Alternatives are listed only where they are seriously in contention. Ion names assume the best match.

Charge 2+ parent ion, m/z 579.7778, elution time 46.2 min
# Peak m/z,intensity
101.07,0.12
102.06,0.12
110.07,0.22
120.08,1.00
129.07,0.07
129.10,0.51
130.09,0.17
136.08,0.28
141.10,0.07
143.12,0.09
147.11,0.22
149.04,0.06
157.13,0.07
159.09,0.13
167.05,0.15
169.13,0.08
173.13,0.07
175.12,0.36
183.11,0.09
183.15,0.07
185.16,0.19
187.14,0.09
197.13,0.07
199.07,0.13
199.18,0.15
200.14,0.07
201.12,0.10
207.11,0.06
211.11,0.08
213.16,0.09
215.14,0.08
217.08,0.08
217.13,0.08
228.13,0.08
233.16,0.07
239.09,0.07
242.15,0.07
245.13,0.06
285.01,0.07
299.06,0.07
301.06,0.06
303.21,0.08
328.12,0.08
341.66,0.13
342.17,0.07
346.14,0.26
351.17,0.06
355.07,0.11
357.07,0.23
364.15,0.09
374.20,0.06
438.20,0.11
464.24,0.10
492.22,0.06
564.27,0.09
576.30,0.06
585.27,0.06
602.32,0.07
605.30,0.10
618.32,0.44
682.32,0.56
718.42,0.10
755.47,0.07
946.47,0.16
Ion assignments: y1 at 147.11; y3 at 351.17; y4 at 438.20; y5 at 585.27; y6 at 682.32; y6²⁺ at 341.66; b2 at 217.08; b3 at 364.15; y1-H2O at 129.10; y1-NH3 at 130.09; y4-CH4SO at 374.20; y6-CH4SO at 618.32; b2-H2O at 199.07; b3-H2O at 346.14; a1 at 102.06; imm(F) at 120.08
Assignment: ESFLPFSM(+15.99)GK
How sure: 99%
Modifications: oxidation on M8 | Molecular formula: C53H79N11O16S | Calculated mass: 1157.5427 Da | Mass error: -1.4 ppm | Matched intensity: 45% | Cleavages seen: 7 of 9 | Observed mass: 1157.541 Da

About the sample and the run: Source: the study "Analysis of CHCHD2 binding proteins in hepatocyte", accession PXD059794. organism=Mus musculus. Sample details: material: primary hepatocytes; genotype: overexpression of human CHCHD2 (adenovirus); extract: co-immunoprecipitation eluate. Protease: trypsin. What were the spectra measured on? Q Exactive HF.